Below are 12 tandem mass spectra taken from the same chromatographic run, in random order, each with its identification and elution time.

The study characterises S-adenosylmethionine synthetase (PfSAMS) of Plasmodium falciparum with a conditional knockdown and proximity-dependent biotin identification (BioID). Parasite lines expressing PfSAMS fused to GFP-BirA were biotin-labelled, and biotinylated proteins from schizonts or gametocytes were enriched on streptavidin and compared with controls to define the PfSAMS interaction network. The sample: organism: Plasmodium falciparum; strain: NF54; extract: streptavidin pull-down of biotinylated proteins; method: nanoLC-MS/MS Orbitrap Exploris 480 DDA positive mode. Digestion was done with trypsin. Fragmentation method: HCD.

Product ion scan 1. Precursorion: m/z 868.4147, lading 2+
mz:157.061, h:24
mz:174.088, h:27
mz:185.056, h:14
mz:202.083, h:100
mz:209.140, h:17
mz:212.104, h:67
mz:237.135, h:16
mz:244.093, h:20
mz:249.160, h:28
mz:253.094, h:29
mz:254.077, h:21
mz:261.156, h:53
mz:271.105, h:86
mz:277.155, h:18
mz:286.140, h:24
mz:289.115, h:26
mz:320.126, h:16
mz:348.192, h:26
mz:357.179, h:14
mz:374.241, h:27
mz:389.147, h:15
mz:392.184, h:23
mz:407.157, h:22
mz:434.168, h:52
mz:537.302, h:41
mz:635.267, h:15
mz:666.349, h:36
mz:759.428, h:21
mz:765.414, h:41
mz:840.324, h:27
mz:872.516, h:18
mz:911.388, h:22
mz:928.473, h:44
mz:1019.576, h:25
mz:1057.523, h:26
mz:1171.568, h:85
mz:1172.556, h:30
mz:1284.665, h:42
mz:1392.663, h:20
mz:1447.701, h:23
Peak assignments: 261.156: y(2) +NK | 374.241: y(3) +L | 537.302: y(4) +Y | 666.349: y(5) +E | 765.414: y(6) +V | 928.473: y(7) +Y | 1057.523: y(8) +E | 1171.568: y(9) +N | 1284.665: y(10) +I | 1447.701: y(11) +Y | 202.083: b(2) +NS | 289.115: b(3) +S | 185.056: b(2)-NH3 | 271.105: b(3)-H2O | 434.168: b(4)-H2O | 174.088: a(2) | 244.093: internal-NE | 249.160: internal-YI-CO | 277.155: internal-YI | 357.179: internal-INE | 389.147: internal-NEY-H2O | 392.184: internal-EYV | 407.157: internal-NEY
Putative peptide: NSSYINEYVEYLNK, probability 99%
tR = 32.6 min

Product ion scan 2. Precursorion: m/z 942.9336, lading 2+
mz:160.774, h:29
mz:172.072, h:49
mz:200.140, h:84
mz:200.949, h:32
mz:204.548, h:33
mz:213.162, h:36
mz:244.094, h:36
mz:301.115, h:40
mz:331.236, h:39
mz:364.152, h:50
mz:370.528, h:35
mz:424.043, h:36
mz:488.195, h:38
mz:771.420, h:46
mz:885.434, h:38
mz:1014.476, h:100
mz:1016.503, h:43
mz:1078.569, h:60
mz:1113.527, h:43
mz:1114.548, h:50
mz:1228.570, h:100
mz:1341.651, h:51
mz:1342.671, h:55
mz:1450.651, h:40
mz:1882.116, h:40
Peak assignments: 331.236: y(3) +AIK | 885.434: y(7) | 1014.476: y(8) +E | 1113.527: y(9) +V | 1228.570: y(10) +D | 1341.651: y(11) +L | 172.072: b(2) +GN | 301.115: b(3) +E | 364.152: internal-YEA
Putative peptide: GNENELDVEDFYEAIK, probability 99%
tR = 36.3 min

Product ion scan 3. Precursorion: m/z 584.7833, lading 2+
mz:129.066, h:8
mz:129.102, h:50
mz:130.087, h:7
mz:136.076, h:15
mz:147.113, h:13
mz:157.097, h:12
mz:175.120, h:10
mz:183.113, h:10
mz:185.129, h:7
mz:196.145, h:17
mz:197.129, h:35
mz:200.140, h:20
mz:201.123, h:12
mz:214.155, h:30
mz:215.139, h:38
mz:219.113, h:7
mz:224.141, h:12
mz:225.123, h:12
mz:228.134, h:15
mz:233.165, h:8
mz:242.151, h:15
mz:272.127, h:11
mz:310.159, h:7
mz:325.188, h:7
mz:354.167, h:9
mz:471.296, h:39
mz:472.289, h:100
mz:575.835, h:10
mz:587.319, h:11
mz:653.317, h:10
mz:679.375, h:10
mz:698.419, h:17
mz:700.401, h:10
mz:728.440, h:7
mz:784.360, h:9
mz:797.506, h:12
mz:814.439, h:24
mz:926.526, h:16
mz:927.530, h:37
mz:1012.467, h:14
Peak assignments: 147.113: y(1) +K | 653.317: y(5) | 784.360: y(6) +M | 1012.467: y(8) +DL | 157.097: b(2) +GV | 272.127: b(3) +D | 130.087: y(1)-NH3 | 129.102: a(2)
Putative peptide: GVDLMTEFEK, probability 99%
tR = 32.0 min

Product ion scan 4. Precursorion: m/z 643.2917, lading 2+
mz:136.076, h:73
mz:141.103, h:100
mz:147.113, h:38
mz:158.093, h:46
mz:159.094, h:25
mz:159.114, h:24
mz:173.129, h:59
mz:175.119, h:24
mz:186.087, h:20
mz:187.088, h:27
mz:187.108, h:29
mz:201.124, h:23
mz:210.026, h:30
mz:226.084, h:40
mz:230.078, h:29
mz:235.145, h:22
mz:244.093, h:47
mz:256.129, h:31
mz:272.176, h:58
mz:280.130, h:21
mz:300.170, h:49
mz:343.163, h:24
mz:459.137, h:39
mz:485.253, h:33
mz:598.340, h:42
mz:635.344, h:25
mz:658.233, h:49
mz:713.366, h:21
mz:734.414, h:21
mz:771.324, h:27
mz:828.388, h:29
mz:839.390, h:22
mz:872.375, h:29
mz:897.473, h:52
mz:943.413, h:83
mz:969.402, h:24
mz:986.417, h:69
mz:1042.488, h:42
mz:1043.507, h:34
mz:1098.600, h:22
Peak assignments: 175.119: y(1) +R | 485.253: y(3) +YF | 598.340: y(4) +I | 713.366: y(5) +D | 828.388: y(6) +D | 943.413: y(7) +D | 1042.488: y(8) +V | 244.093: b(2) +EN | 343.163: b(3) +V | 158.093: y(1)-NH3 | 226.084: b(2)-H2O | 136.076: imm. Y
Putative peptide: ENVDDDIYFR, probability 99%
tR = 26.7 min

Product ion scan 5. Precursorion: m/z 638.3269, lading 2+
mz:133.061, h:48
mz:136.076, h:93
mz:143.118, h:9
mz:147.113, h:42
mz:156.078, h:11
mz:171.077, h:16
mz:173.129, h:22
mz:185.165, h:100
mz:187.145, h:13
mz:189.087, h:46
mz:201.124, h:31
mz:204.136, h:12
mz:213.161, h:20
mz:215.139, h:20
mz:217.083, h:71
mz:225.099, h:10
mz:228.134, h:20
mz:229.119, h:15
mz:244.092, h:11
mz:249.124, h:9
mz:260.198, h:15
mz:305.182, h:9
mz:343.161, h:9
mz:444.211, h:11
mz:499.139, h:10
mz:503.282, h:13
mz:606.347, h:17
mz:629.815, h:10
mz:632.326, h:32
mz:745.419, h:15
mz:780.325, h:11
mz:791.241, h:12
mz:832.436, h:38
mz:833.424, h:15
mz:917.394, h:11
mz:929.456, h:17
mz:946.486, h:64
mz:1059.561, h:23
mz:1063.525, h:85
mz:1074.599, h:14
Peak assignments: 147.113: y(1) +K | 260.198: y(2) +L | 503.282: y(4) +NE | 632.326: y(5) +E | 745.419: y(6) +I | 832.436: y(7) +S | 946.486: y(8) +N | 1059.561: y(9) +I | 217.083: b(2) +SE | 444.211: b(4) +IN | 929.456: y(8)-NH3 | 189.087: a(2) | 629.815: parent-NH3^2
Putative peptide: SEINSIENELK, probability 99%
tR = 27.6 min

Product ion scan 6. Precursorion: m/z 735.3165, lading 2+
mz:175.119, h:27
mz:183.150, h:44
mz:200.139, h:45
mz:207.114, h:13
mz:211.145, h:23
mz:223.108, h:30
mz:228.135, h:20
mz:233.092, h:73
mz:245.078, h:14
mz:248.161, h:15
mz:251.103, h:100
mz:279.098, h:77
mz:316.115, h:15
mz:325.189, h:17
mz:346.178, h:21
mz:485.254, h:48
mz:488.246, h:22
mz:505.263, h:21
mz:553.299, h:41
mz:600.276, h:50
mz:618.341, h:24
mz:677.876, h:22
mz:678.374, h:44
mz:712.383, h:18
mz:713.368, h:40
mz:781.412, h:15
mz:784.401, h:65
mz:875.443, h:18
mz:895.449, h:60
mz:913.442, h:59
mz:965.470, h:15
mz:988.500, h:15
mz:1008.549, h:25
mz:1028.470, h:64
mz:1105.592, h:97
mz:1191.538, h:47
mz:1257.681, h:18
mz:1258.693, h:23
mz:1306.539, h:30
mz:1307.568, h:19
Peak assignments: 175.119: y(1) +R | 485.254: y(3) +YF | 600.276: y(4) +D | 713.368: y(5) +I | 784.401: y(6) +A | 913.442: y(7) +E | 1028.470: y(8) +D | 1191.538: y(9) +Y | 279.098: b(2) +YD | 251.103: a(2) | 245.078: internal-DE | 316.115: internal-DEA
Putative peptide: YDYDEAIDYFR, probability 99%
Likely co-fragmented peptide: YSLPLNYIQETK/2 at m/z 734.89, with 248.161: y(2) | 505.263: y(4) | 781.412: y(6) | 895.449: y(7) | 1105.592: y(9)
tR = 32.8 min

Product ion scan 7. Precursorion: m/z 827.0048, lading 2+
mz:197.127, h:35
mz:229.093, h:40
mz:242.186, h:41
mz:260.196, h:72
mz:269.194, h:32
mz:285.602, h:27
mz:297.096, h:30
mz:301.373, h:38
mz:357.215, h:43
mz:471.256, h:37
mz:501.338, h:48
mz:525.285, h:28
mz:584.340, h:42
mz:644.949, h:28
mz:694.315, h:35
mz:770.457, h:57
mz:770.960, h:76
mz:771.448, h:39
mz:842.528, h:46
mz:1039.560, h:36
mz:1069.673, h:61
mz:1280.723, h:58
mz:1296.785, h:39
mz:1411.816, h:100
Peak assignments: 260.196: y(2) +IK | 501.338: y(4) +QI | 842.528: y(7) +DLI | 1069.673: y(9) +NL | 1296.785: y(11) +NL | 1411.816: y(12) +D | 770.457: y(13)^2 +K | 242.186: b(2) +IK | 357.215: b(3) +D | 471.256: b(4) +N | 584.340: b(5) +L | 1280.723: b(11) | 770.960: y(13)^2 M+1
Putative peptide: IKDNLNLDLIQIIK, probability 99%
tR = 39.3 min

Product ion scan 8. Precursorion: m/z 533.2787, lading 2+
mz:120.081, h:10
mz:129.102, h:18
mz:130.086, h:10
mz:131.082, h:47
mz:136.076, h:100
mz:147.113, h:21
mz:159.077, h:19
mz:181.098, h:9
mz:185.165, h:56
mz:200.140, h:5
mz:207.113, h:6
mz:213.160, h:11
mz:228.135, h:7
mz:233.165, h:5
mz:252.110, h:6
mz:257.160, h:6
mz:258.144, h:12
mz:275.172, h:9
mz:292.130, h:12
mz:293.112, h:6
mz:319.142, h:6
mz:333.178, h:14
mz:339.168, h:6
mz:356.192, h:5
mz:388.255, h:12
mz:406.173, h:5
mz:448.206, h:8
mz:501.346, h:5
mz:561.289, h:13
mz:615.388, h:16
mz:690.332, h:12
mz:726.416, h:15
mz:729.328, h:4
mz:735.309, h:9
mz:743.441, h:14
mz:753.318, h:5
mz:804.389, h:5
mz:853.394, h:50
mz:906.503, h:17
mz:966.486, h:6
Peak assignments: 147.113: y(1) +K | 333.178: y(3) +GE | 448.206: y(4) +D | 561.289: y(5) +L | 690.332: y(6) +E | 853.394: y(7) +Y | 966.486: y(8) +I | 213.160: b(2) +VI | 129.102: y(1)-H2O | 130.086: y(1)-NH3 | 258.144: y(2)-H2O | 185.165: a(2) | 293.112: internal-YE | 136.076: imm. Y
Putative peptide: VIYELDGEK, probability 99%
Likely co-fragmented peptide: SAYQNLLQK/2 at m/z 532.79, with 159.077: b(2) | 275.172: y(2) | 388.255: y(3) | 615.388: y(5) | 743.441: y(6) | 906.503: y(7)
tR = 23.4 min

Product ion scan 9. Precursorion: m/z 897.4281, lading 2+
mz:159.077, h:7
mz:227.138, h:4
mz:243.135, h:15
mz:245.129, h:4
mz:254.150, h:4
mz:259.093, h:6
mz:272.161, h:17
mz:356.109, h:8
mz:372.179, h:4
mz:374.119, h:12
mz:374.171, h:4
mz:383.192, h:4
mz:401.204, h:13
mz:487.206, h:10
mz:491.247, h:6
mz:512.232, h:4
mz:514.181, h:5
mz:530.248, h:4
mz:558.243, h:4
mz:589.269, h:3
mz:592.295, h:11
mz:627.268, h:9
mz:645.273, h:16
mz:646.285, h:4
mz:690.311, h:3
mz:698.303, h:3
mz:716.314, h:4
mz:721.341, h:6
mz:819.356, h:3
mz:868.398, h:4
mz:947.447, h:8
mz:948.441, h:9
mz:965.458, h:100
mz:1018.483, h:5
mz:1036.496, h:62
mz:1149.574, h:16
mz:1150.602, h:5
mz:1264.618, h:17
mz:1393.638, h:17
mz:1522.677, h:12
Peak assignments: 491.247: y(4) | 592.295: y(5) +T | 721.341: y(6) +E | 868.398: y(7) +F | 965.458: y(8) +P | 1036.496: y(9) +A | 1149.574: y(10) +I | 1264.618: y(11) +D | 1393.638: y(12) +E | 1522.677: y(13) +E | 159.077: b(2) +SA | 272.161: b(3) +I | 401.204: b(4) +E | 530.248: b(5) +E | 645.273: b(6) +D | 947.447: y(8)-H2O | 948.441: y(8)-NH3 | 1018.483: y(9)-H2O | 254.150: b(3)-H2O | 383.192: b(4)-H2O | 512.232: b(5)-H2O | 627.268: b(6)-H2O | 243.135: internal-IE | 245.129: internal-PF | 259.093: internal-EE | 356.109: internal-EED-H2O | 372.179: internal-IEE | 374.119: internal-EED | 374.171: internal-PFE | 487.206: internal-IEED | 690.311: internal-PFETNT
Putative peptide: SAIEEDIAPFETNTEK, probability 99%
tR = 29.8 min

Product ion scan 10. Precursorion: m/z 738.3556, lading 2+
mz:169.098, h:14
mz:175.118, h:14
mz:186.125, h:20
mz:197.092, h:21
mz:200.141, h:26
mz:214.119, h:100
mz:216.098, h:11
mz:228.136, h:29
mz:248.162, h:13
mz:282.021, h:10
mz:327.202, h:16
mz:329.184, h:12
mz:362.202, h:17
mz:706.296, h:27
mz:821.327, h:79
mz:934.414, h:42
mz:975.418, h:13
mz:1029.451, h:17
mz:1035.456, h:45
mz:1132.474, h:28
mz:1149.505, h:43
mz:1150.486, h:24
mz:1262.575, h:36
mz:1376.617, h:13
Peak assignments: 248.162: y(2) +TK | 362.202: y(3) +N | 706.296: y(6) +NDD | 821.327: y(7) +D | 934.414: y(8) +I | 1035.456: y(9) +T | 1149.505: y(10) +N | 1262.575: y(11) +L | 1376.617: y(12) +N | 214.119: b(2) +VN | 327.202: b(3) +L | 1132.474: y(10)-NH3 | 197.092: b(2)-NH3 | 186.125: a(2) | 200.141: internal-NL-CO | 216.098: internal-NT | 228.136: internal-NL
Putative peptide: VNLNTIDNDDNTK, probability 99%
tR = 21.1 min

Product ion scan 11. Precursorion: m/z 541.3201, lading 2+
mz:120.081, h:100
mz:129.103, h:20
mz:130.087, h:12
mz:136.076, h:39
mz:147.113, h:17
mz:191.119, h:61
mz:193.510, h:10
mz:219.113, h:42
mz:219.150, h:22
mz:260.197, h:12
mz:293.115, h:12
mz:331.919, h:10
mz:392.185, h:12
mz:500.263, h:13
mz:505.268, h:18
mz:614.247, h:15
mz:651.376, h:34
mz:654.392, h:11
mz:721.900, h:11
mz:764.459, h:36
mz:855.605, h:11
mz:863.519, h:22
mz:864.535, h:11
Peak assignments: 147.113: y(1) +K | 260.197: y(2) +L | 651.376: y(5) +YEV | 764.459: y(6) +I | 863.519: y(7) +V | 219.113: b(2) +AF | 129.103: y(1)-H2O | 130.087: y(1)-NH3 | 191.119: a(2) | 293.115: internal-YE | 392.185: internal-YEV | 505.268: internal-VIYE | 120.081: imm. F | 136.076: imm. Y
Putative peptide: AFVIYEVLK, probability 99%
tR = 37.5 min

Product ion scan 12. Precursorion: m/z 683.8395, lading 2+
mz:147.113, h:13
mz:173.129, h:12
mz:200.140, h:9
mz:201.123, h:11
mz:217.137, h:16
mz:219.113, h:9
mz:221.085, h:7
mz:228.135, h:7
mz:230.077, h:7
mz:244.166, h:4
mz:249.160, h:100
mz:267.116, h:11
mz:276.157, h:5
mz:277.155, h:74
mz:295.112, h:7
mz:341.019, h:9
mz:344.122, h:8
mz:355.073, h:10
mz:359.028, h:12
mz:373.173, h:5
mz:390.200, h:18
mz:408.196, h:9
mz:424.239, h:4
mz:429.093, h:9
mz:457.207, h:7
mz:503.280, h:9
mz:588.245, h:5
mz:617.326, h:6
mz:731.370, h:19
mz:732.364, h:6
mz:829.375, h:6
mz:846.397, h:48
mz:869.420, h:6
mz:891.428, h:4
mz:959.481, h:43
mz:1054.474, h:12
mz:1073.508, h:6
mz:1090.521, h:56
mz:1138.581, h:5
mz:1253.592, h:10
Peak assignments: 147.113: y(1) +K | 276.157: y(2) +E | 390.200: y(3) +N | 503.280: y(4) +L | 617.326: y(5) +N | 731.370: y(6) +N | 846.397: y(7) +D | 959.481: y(8) +I | 1090.521: y(9) +M | 1253.592: y(10) +Y | 277.155: b(2) +IY | 408.196: b(3) +M | 373.173: y(3)-NH3 | 829.375: y(7)-NH3 | 1073.508: b(9)-H2O | 249.160: a(2) | 200.140: internal-NL-CO | 228.135: internal-NL | 230.077: internal-DN | 267.116: internal-YM-CO | 295.112: internal-YM | 344.122: internal-DNN | 457.207: internal-IDNN
Putative peptide: IYMIDNNLNEK, probability 99%
tR = 26.6 min